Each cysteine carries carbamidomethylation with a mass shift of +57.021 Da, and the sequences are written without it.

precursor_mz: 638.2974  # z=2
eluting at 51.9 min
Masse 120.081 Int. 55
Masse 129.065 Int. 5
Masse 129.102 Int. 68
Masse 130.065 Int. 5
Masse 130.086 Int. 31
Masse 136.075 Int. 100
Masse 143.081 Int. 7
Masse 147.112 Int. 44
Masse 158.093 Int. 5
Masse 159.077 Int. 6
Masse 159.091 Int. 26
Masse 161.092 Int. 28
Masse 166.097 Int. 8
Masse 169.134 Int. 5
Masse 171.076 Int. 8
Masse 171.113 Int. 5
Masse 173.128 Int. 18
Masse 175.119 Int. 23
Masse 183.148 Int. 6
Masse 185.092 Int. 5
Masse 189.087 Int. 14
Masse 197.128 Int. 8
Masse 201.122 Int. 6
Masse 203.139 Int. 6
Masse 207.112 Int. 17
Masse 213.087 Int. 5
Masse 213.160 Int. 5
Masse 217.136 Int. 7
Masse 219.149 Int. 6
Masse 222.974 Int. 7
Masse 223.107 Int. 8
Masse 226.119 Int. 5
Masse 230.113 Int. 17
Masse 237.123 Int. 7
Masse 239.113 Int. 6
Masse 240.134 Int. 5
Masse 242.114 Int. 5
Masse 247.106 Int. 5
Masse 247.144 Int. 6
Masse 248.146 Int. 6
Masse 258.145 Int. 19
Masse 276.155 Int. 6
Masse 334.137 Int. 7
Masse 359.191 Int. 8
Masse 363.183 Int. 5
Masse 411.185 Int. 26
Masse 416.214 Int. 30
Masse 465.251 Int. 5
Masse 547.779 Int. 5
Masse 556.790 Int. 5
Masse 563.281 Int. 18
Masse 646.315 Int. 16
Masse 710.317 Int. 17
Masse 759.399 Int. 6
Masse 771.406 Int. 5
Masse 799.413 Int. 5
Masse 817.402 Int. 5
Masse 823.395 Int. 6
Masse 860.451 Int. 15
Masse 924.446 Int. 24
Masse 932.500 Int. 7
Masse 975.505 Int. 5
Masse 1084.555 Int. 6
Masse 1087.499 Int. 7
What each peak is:
Imm-F	120.08
y1-H2O	129.10
y1-NH3	130.09
Imm-Y	136.08
y1	147.11
a2	161.09
b2-H2O	171.08
int PD-CO	185.09
b2	189.09
int PD	213.09
b3-H2O	334.14
y3	359.19
y4	416.21
y5	563.28
y6-CH4SO	646.32
y6	710.32
y7-CH4SO	759.40
y7	823.40
y8-CH4SO	860.45
y8	924.45
y9	1087.50
Call: TSYTIM(+15.99)FGPDK
P(correct): 99%
Modified residues: oxidation on M6; Theoretical neutral mass: 1274.5853 Da; Mass error: -4.0 ppm; From protein: Calmegin (Clgn, P52194); Protein positions: 174-184; Protein's organism: Mus musculus; Residues the ladder does not order: T1-S2, P9-D10

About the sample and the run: The sample was obtained from Mus musculus. Sample conditions: material: male germ cells; fraction: fraction 3. Protease: trypsin. Fragmentation was carried out by HCD, with Q Exactive HF as the instrument.